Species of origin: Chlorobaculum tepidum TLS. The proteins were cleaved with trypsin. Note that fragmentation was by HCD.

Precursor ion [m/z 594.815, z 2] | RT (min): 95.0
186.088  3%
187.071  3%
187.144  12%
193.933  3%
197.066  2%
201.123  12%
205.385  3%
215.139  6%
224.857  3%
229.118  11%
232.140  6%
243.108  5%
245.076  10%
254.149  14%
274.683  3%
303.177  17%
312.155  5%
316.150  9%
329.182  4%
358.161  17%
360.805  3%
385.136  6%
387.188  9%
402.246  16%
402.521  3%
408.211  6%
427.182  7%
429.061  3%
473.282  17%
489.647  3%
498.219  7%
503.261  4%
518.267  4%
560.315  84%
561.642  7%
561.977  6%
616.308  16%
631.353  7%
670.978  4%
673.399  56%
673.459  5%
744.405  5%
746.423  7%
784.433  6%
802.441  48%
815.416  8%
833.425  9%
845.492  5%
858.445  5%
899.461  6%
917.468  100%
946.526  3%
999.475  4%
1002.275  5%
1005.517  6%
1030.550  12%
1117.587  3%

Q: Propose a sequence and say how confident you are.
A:
  ASIDELSAVAGR | almost certain, 99%

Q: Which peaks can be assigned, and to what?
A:
201.123: internal-SI
229.118: internal-ID
232.140: y2
245.076: internal-DE
254.149: b3-18
303.177: y3
316.150: internal-SID
329.182: internal-SAVA
358.161: internal-IDE
387.188: b4
402.246: y4
473.282: y5
498.219: b5-18
560.315: y6
673.399: y7
784.433: y8-18
802.441: y8
899.461: y9-18
917.468: y9
1030.550: y10
1117.587: y11

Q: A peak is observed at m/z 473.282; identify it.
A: The peak at m/z 473.282 is y5: the last 5 residues (AVAGR), charge 1+.

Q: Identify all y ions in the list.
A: y2, y3, y4, y5, y6, y7, y8, y9, y10 and y11.